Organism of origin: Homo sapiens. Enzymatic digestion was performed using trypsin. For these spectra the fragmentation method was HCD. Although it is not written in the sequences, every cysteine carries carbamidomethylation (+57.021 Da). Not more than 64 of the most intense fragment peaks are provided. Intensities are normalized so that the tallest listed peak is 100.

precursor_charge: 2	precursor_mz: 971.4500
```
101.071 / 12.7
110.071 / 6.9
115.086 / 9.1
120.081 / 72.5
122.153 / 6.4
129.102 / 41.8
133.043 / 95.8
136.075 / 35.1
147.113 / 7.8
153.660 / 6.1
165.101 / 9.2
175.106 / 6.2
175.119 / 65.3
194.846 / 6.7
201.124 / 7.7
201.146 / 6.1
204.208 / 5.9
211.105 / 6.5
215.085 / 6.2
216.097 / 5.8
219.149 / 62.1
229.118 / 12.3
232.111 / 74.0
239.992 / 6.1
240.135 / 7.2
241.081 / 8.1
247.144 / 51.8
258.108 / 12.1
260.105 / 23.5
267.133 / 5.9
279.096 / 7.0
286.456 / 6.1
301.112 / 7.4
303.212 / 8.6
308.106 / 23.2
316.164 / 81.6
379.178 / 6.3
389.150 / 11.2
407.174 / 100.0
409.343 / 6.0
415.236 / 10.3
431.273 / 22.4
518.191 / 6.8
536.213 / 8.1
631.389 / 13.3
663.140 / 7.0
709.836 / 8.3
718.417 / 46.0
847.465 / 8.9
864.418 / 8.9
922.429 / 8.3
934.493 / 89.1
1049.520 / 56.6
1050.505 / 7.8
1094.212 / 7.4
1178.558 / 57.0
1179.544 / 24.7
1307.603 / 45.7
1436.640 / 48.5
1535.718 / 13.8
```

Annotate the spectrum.
- y1, 175.12
- y2, 303.21
- y3, 431.27
- y5, 631.39
- y6, 718.42
- y7, 847.47
- y8, 934.49
- y9, 1049.52
- y10, 1178.56
- y11, 1307.60
- y12, 1436.64
- y13, 1535.72
- b2, 247.14
- b3, 407.17
- a2, 219.15
- a3, 379.18
- internal SL, 201.12
- internal VE, 229.12
- internal CV-CO, 232.11
- internal CV, 260.11
- internal FC, 308.11
- internal CVE, 389.15
- internal CVEE, 518.19
- internal FCVE, 536.21
- Q immonium, 101.07
- F immonium, 120.08
- C(cam) immonium, 133.04

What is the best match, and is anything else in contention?
VFCVEEEDSESSLQKR
Match probability: 99%

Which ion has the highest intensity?
Identity of m/z 407.174: b3 - the first 3 residues (VFC), charge 1+.

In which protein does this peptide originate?
Ribosomal RNA processing protein 1 homolog B (RRP1B, Q14684), residues 384 to 399.